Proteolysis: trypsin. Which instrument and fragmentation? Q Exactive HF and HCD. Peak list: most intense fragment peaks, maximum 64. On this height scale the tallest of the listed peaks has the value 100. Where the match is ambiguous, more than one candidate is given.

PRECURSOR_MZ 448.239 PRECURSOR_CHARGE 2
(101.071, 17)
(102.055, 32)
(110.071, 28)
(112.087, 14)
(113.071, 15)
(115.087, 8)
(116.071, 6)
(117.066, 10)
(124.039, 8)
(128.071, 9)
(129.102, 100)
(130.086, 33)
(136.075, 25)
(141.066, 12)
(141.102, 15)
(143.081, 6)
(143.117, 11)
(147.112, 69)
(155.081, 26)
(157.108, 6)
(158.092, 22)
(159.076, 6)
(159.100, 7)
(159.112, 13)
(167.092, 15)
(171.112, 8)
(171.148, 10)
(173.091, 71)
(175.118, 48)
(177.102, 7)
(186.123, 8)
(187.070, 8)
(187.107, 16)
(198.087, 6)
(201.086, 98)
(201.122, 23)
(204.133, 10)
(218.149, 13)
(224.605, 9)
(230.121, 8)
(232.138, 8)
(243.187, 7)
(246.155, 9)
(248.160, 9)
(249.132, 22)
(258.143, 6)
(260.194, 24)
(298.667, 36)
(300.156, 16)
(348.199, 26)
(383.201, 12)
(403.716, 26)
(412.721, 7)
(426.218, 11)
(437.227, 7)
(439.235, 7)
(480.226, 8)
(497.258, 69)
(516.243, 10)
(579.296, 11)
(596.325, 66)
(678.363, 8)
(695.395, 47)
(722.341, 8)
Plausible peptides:
1) AEVVAH[Carbamidomethyl]GR | good, 90%
Elemental formula: C37H62N14O12
Monoisotopic mass: 894.4672 Da
Backbone bonds with an ion: 7 of 7
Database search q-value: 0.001
Observed mass: 894.463 Da
Residues whose order the peaks leave open: none
Fragment ions: 102.055 Imm-E, 110.071 Imm-H, 112.087 Imm-R-NH3, 143.117 VA-CO internal, 157.108 y1-H2O, 158.092 y1-NH3, 171.112 VA internal, 173.091 a2, 175.118 y1, 201.086 b2, 232.138 y2, 249.132 y4++, 298.667 y5++, 300.156 b3, 348.199 y6++, 403.716 y7-H2O++, 412.721 y7++, 426.218 y3, 439.235 prec-H2O++, 480.226 y4-NH3, 497.258 y4, 579.296 y5-NH3, 596.325 y5, 678.363 y6-NH3, 695.395 y6